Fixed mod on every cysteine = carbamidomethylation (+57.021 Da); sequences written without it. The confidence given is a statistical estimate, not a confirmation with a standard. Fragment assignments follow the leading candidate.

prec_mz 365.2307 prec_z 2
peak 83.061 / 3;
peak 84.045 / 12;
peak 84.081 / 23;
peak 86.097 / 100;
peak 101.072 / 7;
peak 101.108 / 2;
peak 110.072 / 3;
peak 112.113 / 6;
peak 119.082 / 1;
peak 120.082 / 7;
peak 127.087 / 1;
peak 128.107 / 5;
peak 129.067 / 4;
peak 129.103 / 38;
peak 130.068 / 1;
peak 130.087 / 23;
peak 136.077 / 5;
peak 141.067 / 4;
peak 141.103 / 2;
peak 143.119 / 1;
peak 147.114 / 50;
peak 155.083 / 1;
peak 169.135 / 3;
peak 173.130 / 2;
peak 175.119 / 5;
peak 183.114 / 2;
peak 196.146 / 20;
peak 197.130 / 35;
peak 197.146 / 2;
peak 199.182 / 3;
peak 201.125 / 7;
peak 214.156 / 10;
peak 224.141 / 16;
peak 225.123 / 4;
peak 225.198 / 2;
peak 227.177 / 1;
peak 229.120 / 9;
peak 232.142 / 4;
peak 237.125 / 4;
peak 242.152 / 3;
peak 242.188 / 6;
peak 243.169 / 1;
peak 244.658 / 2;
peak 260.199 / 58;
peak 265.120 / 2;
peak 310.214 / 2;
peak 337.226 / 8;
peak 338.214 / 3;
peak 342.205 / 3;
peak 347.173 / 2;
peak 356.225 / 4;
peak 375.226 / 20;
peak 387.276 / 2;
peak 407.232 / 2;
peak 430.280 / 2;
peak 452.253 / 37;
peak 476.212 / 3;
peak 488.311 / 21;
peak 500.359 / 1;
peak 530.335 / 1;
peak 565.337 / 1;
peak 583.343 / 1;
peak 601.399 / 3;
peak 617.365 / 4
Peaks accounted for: 84.081 is K-NH3 immonium; 86.097 is L/I immonium; 101.072 is a2; 101.108 is K immonium; 129.067 is b2; 129.103 is y1-H2O; 130.087 is y1-NH3; 147.114 is y1; 199.182 is int(IL-CO); 201.125 is int(LD-CO); 214.156 is a3; 224.141 is b3-H2O; 227.177 is int(IL); 229.120 is int(LD); 242.152 is b3; 242.188 is y2-H2O; 243.169 is y2-NH3; 244.658 is y4++; 260.199 is y2; 337.226 is b4-H2O; 342.205 is int(ILD); 356.225 is prec-H2O++; 375.226 is y3; 452.253 is b5-H2O; 488.311 is y4; 565.337 is b6-H2O; 583.343 is b6; 601.399 is y5
Suggested sequence: AGILDIK - 90%
Monoisotopic mass: 728.4432 Da
Precursor mass error: +4.9 ppm
Share of listed intensity explained: 74%
Protein match: NACHT and WD repeat domain-containing protein 2 (A0A8R2AIY1)
Position in protein: 1539-1545
Order taken from the database: A1-G2

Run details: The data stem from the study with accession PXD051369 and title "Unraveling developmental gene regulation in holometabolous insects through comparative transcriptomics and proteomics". Organism: Bombyx mori. Recorded for this sample: material: whole animal; time: egg, freshly laid (white); stage: egg. The sample was digested using trypsin. Peptides were fragmented with HCD and the spectra were recorded on Orbitrap Exploris 480.